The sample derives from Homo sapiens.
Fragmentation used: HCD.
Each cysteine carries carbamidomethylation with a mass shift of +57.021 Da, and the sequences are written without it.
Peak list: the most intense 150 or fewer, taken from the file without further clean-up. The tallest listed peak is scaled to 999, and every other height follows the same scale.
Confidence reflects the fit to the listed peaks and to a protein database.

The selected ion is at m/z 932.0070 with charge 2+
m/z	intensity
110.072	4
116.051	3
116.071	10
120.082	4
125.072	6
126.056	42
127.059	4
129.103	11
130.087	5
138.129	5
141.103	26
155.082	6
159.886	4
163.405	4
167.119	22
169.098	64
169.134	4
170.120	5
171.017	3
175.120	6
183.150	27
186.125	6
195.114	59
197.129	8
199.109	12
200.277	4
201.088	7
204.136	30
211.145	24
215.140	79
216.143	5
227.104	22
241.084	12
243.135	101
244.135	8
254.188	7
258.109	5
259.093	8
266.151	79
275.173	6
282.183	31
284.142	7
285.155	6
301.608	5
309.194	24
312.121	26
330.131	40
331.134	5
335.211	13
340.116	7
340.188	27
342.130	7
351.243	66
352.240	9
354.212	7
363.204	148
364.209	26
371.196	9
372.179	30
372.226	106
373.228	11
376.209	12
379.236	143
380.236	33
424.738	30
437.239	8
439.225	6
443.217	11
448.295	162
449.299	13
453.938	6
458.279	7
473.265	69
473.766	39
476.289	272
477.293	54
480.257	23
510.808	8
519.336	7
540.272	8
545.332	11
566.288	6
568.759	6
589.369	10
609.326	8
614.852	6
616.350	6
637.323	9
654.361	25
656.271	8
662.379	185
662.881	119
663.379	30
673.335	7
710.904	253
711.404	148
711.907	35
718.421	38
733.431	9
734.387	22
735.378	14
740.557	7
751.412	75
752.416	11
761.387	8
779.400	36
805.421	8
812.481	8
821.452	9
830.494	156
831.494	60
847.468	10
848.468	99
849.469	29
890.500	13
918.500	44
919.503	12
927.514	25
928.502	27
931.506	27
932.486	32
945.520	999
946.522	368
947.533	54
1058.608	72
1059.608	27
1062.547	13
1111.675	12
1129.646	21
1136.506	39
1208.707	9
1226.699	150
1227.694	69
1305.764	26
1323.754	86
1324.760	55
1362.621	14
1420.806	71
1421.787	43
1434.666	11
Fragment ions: y6 (654.361), y7 +P (751.412), y8 +P (848.468), y9 +P (945.520), y9^2+ (473.265), y10 +L (1058.608), y11 +A (1129.646), y12 +P (1226.699), y13 +P (1323.754), y13^2+ (662.379), y14 +P (1420.806), y14^2+ (710.904), b2 +LE (243.135), b3 +E (372.179), b4 +A (443.217), b5 +P (540.272), b6 +P (637.323), b8 +PA (805.421), b9 +L (918.500), y9-H2O (927.514), y9-NH3 (928.502), b16-NH3^2+ (821.452), a2 (215.140), a6 (609.326), a9 (890.500), internal-AP-CO (141.103), internal-PP-CO (167.119), internal-AP (169.098), internal-PV-CO (169.134), internal-LP-CO (183.150), internal-PP (195.114), internal-PV (197.129), internal-EA (201.088), internal-LP (211.145), internal-EE-H2O (241.084), internal-EE (259.093), internal-APP (266.151), internal-PAL (282.183), internal-EEA-H2O (312.121), internal-EEA (330.131), internal-APPP (363.204), internal-PPAL (379.236), internal-PPPAL (476.289), a2 M+1 (216.143), internal-EEA M+1 (331.134), internal-APPP M+1 (364.209), internal-PPAL M+1 (380.236), y9^2+ M+1 (473.766), internal-PPPAL M+1 (477.293), y13^2+ M+1 (662.881), y13^2+ M+2 (663.379), y14^2+ M+1 (711.404), y14^2+ M+2 (711.907), y7 M+1 (752.416), y8 M+1 (849.469), b9 M+1 (919.503), y9 M+1 (946.522), y9 M+2 (947.533), y10 M+1 (1059.608), y12 M+1 (1227.694), y13 M+1 (1324.760)
Call: LEEAPPPALPPPPRPVAD
Estimated probability: 0.99
PTMs: none; Elemental formula: C86H135N21O25; Calculated monoisotopic mass: 1861.9938 Da; Intensity explained: 76%; Bonds covered: 11 of 17; Protein's organism: Homo sapiens; Residues whose order the peaks leave open: L1-E2, P13-D18